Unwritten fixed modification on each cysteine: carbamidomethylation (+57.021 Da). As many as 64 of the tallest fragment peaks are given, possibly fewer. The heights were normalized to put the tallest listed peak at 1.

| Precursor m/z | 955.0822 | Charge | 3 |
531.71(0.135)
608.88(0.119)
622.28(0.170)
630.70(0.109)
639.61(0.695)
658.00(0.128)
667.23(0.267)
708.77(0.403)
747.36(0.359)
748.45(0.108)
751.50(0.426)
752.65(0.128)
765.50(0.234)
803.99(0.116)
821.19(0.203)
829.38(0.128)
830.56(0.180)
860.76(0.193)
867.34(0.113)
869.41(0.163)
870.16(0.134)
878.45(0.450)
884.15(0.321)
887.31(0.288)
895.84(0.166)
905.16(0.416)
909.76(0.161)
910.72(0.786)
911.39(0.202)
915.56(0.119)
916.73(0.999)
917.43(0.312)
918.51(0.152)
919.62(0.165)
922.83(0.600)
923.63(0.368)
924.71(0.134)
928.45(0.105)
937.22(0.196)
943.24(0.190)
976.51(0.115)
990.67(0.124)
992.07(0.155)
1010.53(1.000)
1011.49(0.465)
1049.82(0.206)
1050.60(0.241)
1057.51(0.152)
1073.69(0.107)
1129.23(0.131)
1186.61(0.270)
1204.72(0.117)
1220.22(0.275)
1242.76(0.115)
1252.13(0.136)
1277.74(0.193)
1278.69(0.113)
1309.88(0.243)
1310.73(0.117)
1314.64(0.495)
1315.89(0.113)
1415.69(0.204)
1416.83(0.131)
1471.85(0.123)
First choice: EGAS(ph)PSRPASALGASS(ph)PGISGN(deam)GYGLDAR, about even or EGAS(ph)PSRPAS(ph)ALGASSPGISGN(deam)GYGLDAR, less likely or EGAS(ph)PSRPASALGAS(ph)SPGISGN(deam)GYGLDAR, less likely or EGAS(ph)PS(ph)RPASALGASSPGISGN(deam)GYGLDAR, less likely
The site of the modification is ambiguous.
From protein: U-box domain-containing protein 4 (PUB4, O22193)
Residues: 365-393
Protein's organism: Arabidopsis thaliana
Neutral mass: 2862.225 Da
Matched peaks, assuming the first: y13^2 = 639.61 | b14-H2O^2 = 658.00 | b14^2 = 667.23 | b7-H2O = 747.36 | b7-H2O 13C = 748.45 | y7 = 751.50 | y7 13C = 752.65 | b7 = 765.50 | y17^2 = 830.56 | y18^2 = 887.31 | b9-H2O = 915.56 | precursor-H3PO4^3 = 922.83 | b21-H2O^2 = 990.67 | y10 = 1010.53 | y10 13C = 1011.49 | b12-H2O or b25-H2O^2 = 1186.61 | b12 = 1204.72 | y25^2 = 1220.22 | b26^2 = 1252.13 | y13 = 1277.74 | y13 13C = 1278.69 | b27^2 = 1309.88

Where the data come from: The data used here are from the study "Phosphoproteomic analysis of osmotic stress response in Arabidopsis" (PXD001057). The sample derives from Arabidopsis thaliana. Conditions of this sample: strain: Columbia-0; genotype: wild type; time: 10 d growth, 5 min treatment; medium: modified Murashige and Skoog liquid medium with 1% sucrose; extract: soluble fraction, phosphopeptides enriched by TiO2; fraction: SCX fraction 5. The instrument in this experiment was LTQ Orbitrap. Fragments were measured at unit resolution, so match them within 0.5 m/z.